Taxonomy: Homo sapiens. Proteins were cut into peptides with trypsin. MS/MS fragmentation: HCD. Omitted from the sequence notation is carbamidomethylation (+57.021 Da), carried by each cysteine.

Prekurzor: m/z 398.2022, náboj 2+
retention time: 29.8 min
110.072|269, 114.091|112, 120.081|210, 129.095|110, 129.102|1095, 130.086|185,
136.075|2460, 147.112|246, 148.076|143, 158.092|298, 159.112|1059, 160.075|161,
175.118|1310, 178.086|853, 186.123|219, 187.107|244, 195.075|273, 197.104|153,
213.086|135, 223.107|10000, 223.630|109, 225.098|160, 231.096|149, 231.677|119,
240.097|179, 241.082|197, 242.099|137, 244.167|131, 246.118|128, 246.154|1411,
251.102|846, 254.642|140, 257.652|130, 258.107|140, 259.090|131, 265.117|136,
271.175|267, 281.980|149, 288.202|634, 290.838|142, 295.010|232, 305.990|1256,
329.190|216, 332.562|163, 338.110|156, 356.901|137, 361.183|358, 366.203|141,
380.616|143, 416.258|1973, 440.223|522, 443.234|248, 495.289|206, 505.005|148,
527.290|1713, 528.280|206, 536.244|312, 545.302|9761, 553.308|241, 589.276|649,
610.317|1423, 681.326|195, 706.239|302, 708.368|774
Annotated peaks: imm. Y at 136.075 | y1-NH3 at 158.092 | y1 at 175.118 | a2 at 223.107 | internal-EQ-H2O at 240.097 | b2 at 251.102 | internal-EQ at 258.107 | y2-NH3 at 271.175 | y2 at 288.202 | y3 at 416.258 | y4-H2O at 527.290 | y4-NH3 at 528.280 | y4 at 545.302 | y5 at 708.368
Match: SYEQIR
Estimated confidence: 65%
Alternatives: SYEQLR (35%)